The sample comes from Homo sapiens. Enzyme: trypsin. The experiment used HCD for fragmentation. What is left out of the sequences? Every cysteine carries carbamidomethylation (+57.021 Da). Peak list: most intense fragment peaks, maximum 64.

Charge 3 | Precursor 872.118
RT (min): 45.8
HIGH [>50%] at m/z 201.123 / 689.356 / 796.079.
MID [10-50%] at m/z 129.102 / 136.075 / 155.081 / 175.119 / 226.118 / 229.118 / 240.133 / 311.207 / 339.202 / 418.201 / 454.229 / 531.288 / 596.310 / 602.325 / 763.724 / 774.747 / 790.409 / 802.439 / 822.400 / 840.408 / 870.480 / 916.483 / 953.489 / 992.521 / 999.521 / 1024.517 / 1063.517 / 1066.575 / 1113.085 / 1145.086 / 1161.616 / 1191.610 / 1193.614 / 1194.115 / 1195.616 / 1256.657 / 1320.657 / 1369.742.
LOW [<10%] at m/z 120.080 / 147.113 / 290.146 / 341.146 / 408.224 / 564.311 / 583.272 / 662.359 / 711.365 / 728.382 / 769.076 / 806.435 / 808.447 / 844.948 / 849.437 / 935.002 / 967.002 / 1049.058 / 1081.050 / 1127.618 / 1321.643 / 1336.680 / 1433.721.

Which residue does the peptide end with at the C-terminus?
R = arginine.

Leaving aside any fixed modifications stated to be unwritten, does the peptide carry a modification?
Yes, the peptide has oxidation on M15.

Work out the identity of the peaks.
155.081 int(PG)
175.119 y1
201.123 a2
226.118 int(PGA)
229.118 b2
290.146 y2
339.202 int(LPGA)
418.201 y3
454.229 b5
531.288 y4
564.311 y10-CH4SO 2+
583.272 int(PGALDE)
596.310 y10 2+
602.325 y5
689.356 y6
763.724 y20 3+
796.079 y21 3+
802.439 y7
916.483 y8
935.002 y16-CH4SO 2+
967.002 y16 2+
992.521 y17-CH4SO 2+
999.521 y9-CH4SO
1024.517 y17 2+
1049.058 y18-CH4SO 2+
1063.517 y9
1081.050 y18 2+
1113.085 y20-CH4SO 2+
1127.618 y10-CH4SO
1145.086 y20 2+
1161.616 y21-CH4SO 2+
1191.610 y10
1193.614 y21 2+
1194.115 y21 2+ isotope
1256.657 y11-CH4SO
1320.657 y11
1369.742 y12-CH4SO

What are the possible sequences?
DLPGALDEKELIEKM(+15.99)NLSAIQDR
Conf.: confident
Also possible: none close